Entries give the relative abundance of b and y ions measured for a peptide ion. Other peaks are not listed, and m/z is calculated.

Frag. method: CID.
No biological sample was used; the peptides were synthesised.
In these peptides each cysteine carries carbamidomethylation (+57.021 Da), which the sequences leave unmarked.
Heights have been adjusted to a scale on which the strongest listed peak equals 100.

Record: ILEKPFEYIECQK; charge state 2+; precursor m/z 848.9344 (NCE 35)
356.2180 3.0% (b_3), 435.2020 5.0% (y_3), 484.3130 2.0% (b_4), 564.2446 6.0% (y_4), 607.2816 3.0% (y_9^2)
671.3290 19.0% (y_10^2), 677.3287 4.0% (y_5), 728.4341 1.0% (b_6), 735.8503 9.0% (y_11^2), 792.3923 7.0% (y_12^2)
840.3920 11.0% (y_6), 857.4767 2.0% (b_7), 969.4346 5.0% (y_7), 1020.5400 3.0% (b_8), 1116.5031 4.0% (y_8)
1133.6241 5.0% (b_9), 1213.5558 100.0% (y_9), 1262.6667 5.0% (b_10), 1341.6508 4.0% (y_10), 1422.6974 2.0% (b_11)
1470.6934 4.0% (y_11), 1550.7560 2.0% (b_12)

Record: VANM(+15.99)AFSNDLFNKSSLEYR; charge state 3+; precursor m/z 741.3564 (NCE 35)
285.1557 2.4% (b_3), 338.1823 9.5% (y_2), 432.1911 6.0% (b_4), 441.7376 2.4% (y_7^2), 467.2249 2.4% (y_3)
498.7591 6.0% (y_8^2), 503.2282 4.8% (b_5), 572.2933 9.5% (y_9^2), 580.3090 3.6% (y_4), 628.8353 15.5% (y_10^2)
650.2966 4.8% (b_6), 667.3409 8.3% (y_5), 754.3730 11.9% (y_6), 778.3641 2.4% (b_14^2), 786.8863 57.2% (y_13^2)
821.8801 1.2% (b_15^2), 851.3716 4.8% (b_8), 860.4205 98.8% (y_14^2), 882.4680 2.4% (y_7), 895.9390 100.0% (y_15^2)
942.9435 3.6% (b_17^2), 966.3986 3.6% (b_9), 969.4567 32.2% (y_16^2), 996.5109 2.4% (y_8), 1026.4781 45.2% (y_17^2)
1061.9967 14.3% (y_18^2), 1079.4827 2.4% (b_10), 1143.5793 1.2% (y_9)

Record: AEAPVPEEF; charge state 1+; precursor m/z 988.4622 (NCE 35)
468.2453 3.0% (b_5), 521.2242 100.0% (y_4), 694.3406 7.0% (b_7), 717.3454 52.0% (y_6), 788.3825 20.0% (y_7)
823.3832 25.0% (b_8)

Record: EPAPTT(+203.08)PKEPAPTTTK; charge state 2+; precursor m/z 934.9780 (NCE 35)
349.2082 8.0% (y_3), 395.1925 1.0% (b_4), 450.2558 2.0% (y_4), 486.7717 2.0% (y_9^2), 496.2402 4.0% (b_5)
513.2611 2.0% (b_8^2), 547.3086 16.0% (y_5), 626.3088 2.0% (b_10^2), 661.8273 2.0% (b_11^2), 687.3616 3.0% (y_11^2)
715.3985 44.0% (y_7), 737.8854 3.0% (y_12^2), 760.8776 6.0% (b_13^2), 786.4118 77.0% (y_13^2), 800.3672 2.0% (b_6)
811.4014 3.0% (b_14^2), 821.9304 37.0% (y_14^2), 844.4411 15.0% (y_8), 861.9252 5.0% (b_15^2), 870.4567 100.0% (y_15^2)
897.4200 7.0% (b_7), 1025.5150 2.0% (b_8), 1069.5887 51.0% (y_10), 1154.5576 9.0% (b_9), 1322.6475 3.0% (b_11)
1373.7158 6.0% (y_11), 1419.7002 2.0% (b_12), 1474.7635 1.0% (y_12), 1520.7479 3.0% (b_13), 1571.8163 8.0% (y_13)
1642.8534 1.0% (y_14)

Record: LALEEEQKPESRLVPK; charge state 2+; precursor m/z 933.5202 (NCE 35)
427.2551 2.0% (b_4), 456.3181 2.0% (y_4), 556.2977 3.0% (b_5), 612.4191 2.0% (y_5), 655.8750 2.0% (y_11^2)
685.3403 6.0% (b_6), 699.4512 12.0% (y_6), 705.8648 7.0% (b_12^2), 720.3963 12.0% (y_12^2), 762.4069 12.0% (b_13^2)
784.9175 3.0% (y_13^2), 811.9410 100.0% (b_14^2), 813.3989 23.0% (b_7), 828.4938 2.0% (y_7), 841.4596 5.0% (y_14^2)
860.4674 4.0% (b_15^2), 925.5466 30.0% (y_8), 941.4938 3.0% (b_8), 1053.6415 9.0% (y_9), 1167.5892 6.0% (b_10)
1181.7001 7.0% (y_10), 1310.7427 4.0% (y_11), 1410.7223 2.0% (b_12), 1439.7853 3.0% (y_12), 1523.8064 2.0% (b_13)
1622.8748 33.0% (b_14)

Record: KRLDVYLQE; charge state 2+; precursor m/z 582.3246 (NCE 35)
276.1190 23.0% (y_2), 285.2033 5.0% (b_2), 388.2267 2.0% (b_6^2), 389.2031 14.0% (y_3), 398.2874 7.0% (b_3)
444.7687 22.0% (b_7^2), 508.7980 95.0% (b_8^2), 513.3143 34.0% (b_4), 518.2771 9.0% (y_8^2), 552.2664 17.0% (y_4)
612.3828 41.0% (b_5), 651.3348 9.0% (y_5), 775.4461 48.0% (b_6), 879.4458 2.0% (y_7), 888.5302 100.0% (b_7)
1016.5887 11.0% (b_8), 1035.5470 4.0% (y_8)

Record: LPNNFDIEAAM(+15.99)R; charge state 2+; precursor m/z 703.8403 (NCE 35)
322.1544 2.9% (y_2), 325.1870 1.4% (b_3), 393.1915 7.2% (y_3), 411.1947 1.4% (y_7^2), 439.2299 7.2% (b_4)
464.2286 21.7% (y_4), 541.7504 4.3% (y_9^2), 586.2984 10.1% (b_5), 593.2712 33.3% (y_5), 598.7719 4.3% (y_10^2)
647.2982 100.0% (y_11^2), 706.3552 2.9% (y_6), 814.4094 4.3% (b_7), 821.3822 47.8% (y_7), 943.4520 5.8% (b_8)
968.4506 24.6% (y_8), 1014.4891 1.4% (b_9), 1082.4935 13.0% (y_9), 1085.5262 1.4% (b_10), 1196.5365 14.5% (y_10)

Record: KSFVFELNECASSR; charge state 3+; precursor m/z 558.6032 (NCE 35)
175.1190 4.0% (y_1), 210.6137 3.0% (y_4^2), 216.1343 3.0% (b_2), 231.6392 2.0% (b_4^2), 262.1510 16.0% (y_2)
290.6290 23.0% (y_5^2), 305.1734 2.0% (b_5^2), 349.1830 69.0% (y_3), 355.1503 19.0% (y_6^2), 363.2027 5.0% (b_3)
369.6947 9.0% (b_6^2), 412.1718 41.0% (y_7^2), 420.2201 100.0% (y_4), 426.2367 14.0% (b_7^2), 462.2711 44.0% (b_4)
468.7138 22.0% (y_8^2), 483.2582 21.0% (b_8^2), 533.2351 40.0% (y_9^2), 547.7795 63.0% (b_9^2), 580.2508 85.0% (y_5)
606.7693 43.0% (y_10^2), 609.3395 32.0% (b_5), 627.7948 52.0% (b_10^2), 656.3035 9.0% (y_11^2), 663.3134 35.0% (b_11^2)
706.8294 15.0% (b_12^2), 709.2933 40.0% (y_6), 729.8377 5.0% (y_12^2), 738.3821 59.0% (b_6), 750.3454 9.0% (b_13^2)
773.3538 7.0% (y_13^2), 823.3363 20.0% (y_7), 851.4662 32.0% (b_7), 936.4203 3.0% (y_8), 965.5091 19.0% (b_8)
1094.5516 7.0% (b_9)

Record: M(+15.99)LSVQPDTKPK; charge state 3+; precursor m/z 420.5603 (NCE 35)
237.1577 25.6% (y_4^2), 244.1656 5.1% (y_2), 261.1267 25.6% (b_2), 343.1976 100.0% (y_6^2), 348.1588 7.7% (b_3)
372.2605 2.6% (y_3), 407.2269 7.7% (y_7^2), 447.2272 15.4% (b_4), 456.7611 10.3% (y_8^2), 473.3082 20.5% (y_4)
500.2771 69.2% (y_9^2), 556.8192 10.3% (y_10^2), 557.2841 17.9% (b_10^2), 575.2858 20.5% (b_5), 588.3351 7.7% (y_5)
685.3879 79.5% (y_6)

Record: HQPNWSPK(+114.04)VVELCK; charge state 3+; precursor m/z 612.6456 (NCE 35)
266.1248 8.0% (b_2), 307.1435 2.0% (y_2), 375.6695 1.0% (b_6^2), 420.2275 4.0% (y_3), 477.2205 3.0% (b_4)
495.2761 2.0% (y_7^2), 543.8024 100.0% (y_8^2), 545.2649 16.0% (b_8^2), 549.2701 7.0% (y_4), 587.3184 17.0% (y_9^2)
594.7991 7.0% (b_9^2), 644.3333 1.0% (b_10^2), 648.3385 14.0% (y_5), 663.2997 13.0% (b_5), 680.3581 4.0% (y_10^2)
708.8546 4.0% (b_11^2), 747.4069 12.0% (y_6), 750.3318 27.0% (b_6), 765.3966 2.0% (b_12^2), 785.9059 31.0% (y_12^2)
845.4119 5.0% (b_13^2), 847.3846 1.0% (b_7), 849.9352 3.0% (y_13^2), 989.5448 2.0% (y_7), 1086.5975 6.0% (y_8)

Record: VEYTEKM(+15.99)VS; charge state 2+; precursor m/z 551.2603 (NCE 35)
205.1183 4.0% (y_2), 229.1183 31.0% (b_2), 352.1537 2.0% (y_3), 375.6871 2.0% (b_6^2), 392.1816 10.0% (b_3)
437.2048 11.0% (y_7^2), 449.2048 40.0% (b_7^2), 480.2487 13.0% (y_4), 493.2293 6.0% (b_4), 498.7390 100.0% (b_8^2)
501.7260 1.0% (y_8^2), 609.2913 11.0% (y_5), 622.2719 10.0% (b_5), 710.3389 23.0% (y_6), 750.3668 10.0% (b_6)
873.4022 62.0% (y_7), 897.4022 38.0% (b_7), 996.4706 8.0% (b_8), 1002.4448 2.0% (y_8)

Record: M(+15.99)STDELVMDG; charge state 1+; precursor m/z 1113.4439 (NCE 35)
451.1493 2.0% (b_4), 534.2592 2.0% (y_5), 580.1919 7.0% (b_5), 663.3018 4.0% (y_6), 693.2760 24.0% (b_6)
778.3287 2.0% (y_7), 792.3444 90.0% (b_7), 879.3764 2.0% (y_8), 923.3849 61.0% (b_8), 1038.4119 100.0% (b_9)